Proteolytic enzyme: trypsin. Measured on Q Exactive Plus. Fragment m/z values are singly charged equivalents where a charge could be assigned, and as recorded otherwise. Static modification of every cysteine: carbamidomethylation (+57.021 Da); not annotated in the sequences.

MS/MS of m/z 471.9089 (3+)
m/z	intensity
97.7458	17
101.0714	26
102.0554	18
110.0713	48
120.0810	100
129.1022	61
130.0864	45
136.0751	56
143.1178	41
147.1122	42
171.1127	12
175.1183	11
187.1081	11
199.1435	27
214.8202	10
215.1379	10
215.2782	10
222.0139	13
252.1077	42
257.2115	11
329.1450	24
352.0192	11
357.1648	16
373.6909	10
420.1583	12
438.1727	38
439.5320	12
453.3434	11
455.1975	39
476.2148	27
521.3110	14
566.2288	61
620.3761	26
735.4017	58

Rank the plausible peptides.
* HNGEQLDVNFIK | 0.99

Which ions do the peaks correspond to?
Q immonium at 101.0714 | E immonium at 102.0554 | H immonium at 110.0713 | F immonium at 120.0810 | y(1)-H2O at 129.1022 | y(1)-NH3 at 130.0864 | y(1) at 147.1122 | b(2) at 252.1077 | int. DVN at 329.1450 | b(4)-H2O at 420.1583 | b(4) at 438.1727 | int. DVNF at 476.2148 | y(4) at 521.3110 | b(5) at 566.2288 | y(5) at 620.3761 | y(6) at 735.4017